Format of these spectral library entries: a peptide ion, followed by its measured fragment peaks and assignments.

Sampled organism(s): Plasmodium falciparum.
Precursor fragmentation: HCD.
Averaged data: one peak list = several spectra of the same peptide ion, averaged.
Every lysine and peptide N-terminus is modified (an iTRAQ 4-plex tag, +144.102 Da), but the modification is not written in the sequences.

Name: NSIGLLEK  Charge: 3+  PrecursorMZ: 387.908
102.0555:59 imm E,110.0719:74,
129.1030:49,130.0870:20,
133.0615:19,136.0764:113,
143.1186:32,145.1088:277 whole tag,
147.1137:21,158.0933:17,
159.0925:48,173.1049:21,
173.1295:43 SI-CO internal,175.1089:18,
175.1199:72,185.0934:16,
185.1661:15,199.1818:30,
201.1247:19 SI internal,201.6286:29 y_2-H2O++,
207.1364:17,215.1405:51 LE-CO internal,
228.1839:63,230.1993:35,
231.1588:18 a_1,243.1355:24 LE internal,
246.1948:62,258.1949:59,
259.1539:110 b_1,271.1786:17,
274.1540:27,274.1899:16 y_1-NH3,
279.1636:23,288.2054:30,
289.2136:33,291.2168:1000 y_1,
301.2014:53,313.1320:16,
318.1918:46 a_2,328.1762:28 b_2-H2O,
346.1869:198 b_2,348.2388:22,
357.2647:16,358.2230:21,
370.2597:19,373.2227:38,
378.2502:20,402.2500:283 y_2-H2O,
404.3018:147,405.2614:35,
420.2606:301 y_2,431.2770:96 a_3,
438.2861:14,441.2617:33 b_3-H2O,
445.2194:21,459.2720:76 b_3,
487.2670:83,516.2939:324 b_4,
517.3862:16,533.3455:77 y_3,
558.3046:37,601.3849:32 a_5,
627.3268:26,629.3795:27 b_5
P(correct): 99%

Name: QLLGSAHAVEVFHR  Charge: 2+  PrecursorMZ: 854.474
110.0715:188 imm H,129.1021:79,
145.1087:414 whole tag,145.1142:43,
158.0925:55 y_1-NH3,162.1351:70,
175.1193:515 y_1,209.1035:56 AH internal,
245.1732:196 a_1,252.1458:79,
273.1685:1000 b_1,274.1523:69,
285.1350:49 FH internal,291.2156:149,
295.1514:106 y_2-NH3,312.1784:168 y_2,
358.2583:114 a_2,386.2528:689 b_2,
388.2690:59,424.1927:60,
437.2154:50 HAVE internal,442.2206:59 y_3-NH3,
459.2448:172 y_3,461.7664:63 b_8++,
471.3426:183 a_3,499.3373:394 b_3,
510.2296:88,523.2652:45,
556.3593:181 b_4,558.3159:344 y_4,
575.8229:128 b_10++,605.3064:44 y_11++,
625.3819:190 b_5-H2O,643.3917:170 b_5,
652.3063:72,687.3585:185 y_5,
696.4192:231 b_6-H2O,714.4288:180 b_6,
718.3939:74 y_13++,786.4279:212 y_6,
823.4921:113 a_7,840.4412:56 y_7-NH3,
845.4686:115 prec-H2O++,845.9685:327 prec-NH3++,
851.4876:158 b_7,857.4648:419 y_7,
898.4402:66,922.5244:146 b_8,
977.5006:65 y_8-NH3,994.5238:553 y_8,
1021.5943:75 b_9,1035.5031:57,
1065.5601:261 y_9,1149.5896:54,
1150.6346:114 b_10,1152.5944:245 y_10,
1192.5958:94 y_11-NH3,1209.6140:979 y_11,
1305.6757:60 y_12-NH3,1322.6993:494 y_12,
1435.7828:327 y_13,1545.8331:50,
1546.8173:97,1563.8407:304
P(correct): 99%

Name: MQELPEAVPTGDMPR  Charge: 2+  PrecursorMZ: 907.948
110.0714:57,136.0758:49,
140.0817:17,145.1086:161 whole tag,
158.0924:21 y_1-NH3,175.1191:121 y_1,
199.1079:28 PT internal,212.1396:20,
226.0824:17,227.1031:41 PE internal,
228.1345:22,240.0983:20 QE-H2O internal,
241.0821:16,248.1550:60 a_1,
255.1455:64 y_2-NH3,258.1088:49 QE internal,
272.1724:86 y_2,276.1502:105 b_1,
291.2153:154,298.1403:62 PEA internal,
348.2370:17,353.1821:21 QEL-H2O internal,
354.1661:16,367.1918:26,
369.2141:26 AVPT internal,371.1567:62 PTGD internal,
371.1929:32 QEL internal,376.2145:28 a_2,
378.2475:70,386.1864:19,
397.2084:27 PEAV internal,402.2476:17,
403.2128:398 y_3,404.2107:200 b_2,
404.2993:23,416.2452:92,
426.1989:25,449.2847:57,
473.2663:233,502.1963:40 PTGDM internal,
505.2570:169 a_3,516.2253:23 b_3-NH3,
531.2489:35,533.2520:1000 b_3,
536.3175:151,575.2606:25 y_5,
578.3201:40,586.8300:249,
618.3415:120 a_4,629.3100:17 b_4-NH3,
636.3638:60,645.3374:28,
646.3364:515 b_4,649.4001:63,
713.3300:24,756.3356:53 y_7-NH3,
773.3622:268 y_7,872.4307:97 b_6,
899.4350:17 prec-NH3++,943.4673:141 b_7,
1072.5114:33 y_10,1152.5500:21,
1169.5629:515 y_11,1282.6487:65 y_12
P(correct): 99%

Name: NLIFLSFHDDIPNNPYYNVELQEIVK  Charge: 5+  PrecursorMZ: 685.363
110.0715:125 imm H,136.0759:358 imm Y,
145.1080:68 whole tag,186.1239:82 NV-CO internal,
197.1287:102,212.1033:170 PN internal,
214.1189:102 NV internal,215.1394:119 EL-CO internal,
229.1186:90 DI internal,233.1288:223 PY-CO internal,
241.0821:77,242.1503:102 LQ internal,
243.1346:80 EL internal,258.1087:111 QE internal,
259.1523:78 b_1,261.1237:130 PY internal,
278.1139:170 YN internal,281.1250:74,
291.2157:872 y_1,309.1200:116,
326.1469:300 PNN internal,371.1933:83 ELQ internal,
371.7337:92 y_5-H2O++,372.2375:185 b_2,
378.2483:91,390.2843:959 y_2,
437.7227:81,457.1761:125,
485.3216:251 b_3,488.2569:108,
503.3686:401 y_3,525.3161:89,
538.2296:141 NPYY internal,559.2940:81,
595.6416:67,614.4019:113 y_4-H2O,
616.3351:94 b_9++,632.4106:397,
637.2979:83 PYYNV internal,653.3752:87,
672.3822:98,672.8467:71,
673.3427:80,673.8477:1000 b_10++,
676.6730:67,704.3338:76,
716.3918:204,730.3904:551 b_11++,
743.4446:131 y_5-NH3,745.4747:116 b_5,
760.4703:106 y_5,766.3403:65 PYYNVE internal,
801.4224:129,814.4986:66 b_6-H2O,
835.9400:198 b_13++,874.4393:148,
884.4472:161 b_14-NH3++,892.9599:302 b_14++,
914.5081:89,961.5684:72 b_7-H2O,
987.5207:93,1002.6015:67 y_7,
1346.6938:81 b_10,1459.7737:135 b_11
P(correct): 99%